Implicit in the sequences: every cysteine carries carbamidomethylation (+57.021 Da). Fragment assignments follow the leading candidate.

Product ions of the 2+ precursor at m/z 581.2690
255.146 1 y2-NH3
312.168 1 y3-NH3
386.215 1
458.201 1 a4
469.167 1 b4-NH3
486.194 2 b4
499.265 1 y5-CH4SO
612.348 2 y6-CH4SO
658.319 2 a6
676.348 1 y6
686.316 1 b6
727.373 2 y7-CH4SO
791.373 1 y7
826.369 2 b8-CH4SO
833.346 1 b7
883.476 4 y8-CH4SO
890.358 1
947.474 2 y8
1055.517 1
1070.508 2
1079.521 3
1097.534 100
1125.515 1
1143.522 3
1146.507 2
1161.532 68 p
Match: [Acetyl]-GDRDLSM[Oxidation]GPR
Confidence: 0.90
Competing matches: n/a
PTMs: acetylation on the N-terminus and oxidation on M7
Matched intensity: 45%
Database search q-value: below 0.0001
Neutral mass: 1160.523 Da

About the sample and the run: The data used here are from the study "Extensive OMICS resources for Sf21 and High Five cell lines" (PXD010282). The study covers Spodoptera frugiperda and Trichoplusia ni. Cleavage enzyme: trypsin. Charge deconvolution was applied to those fragments whose charge was readable.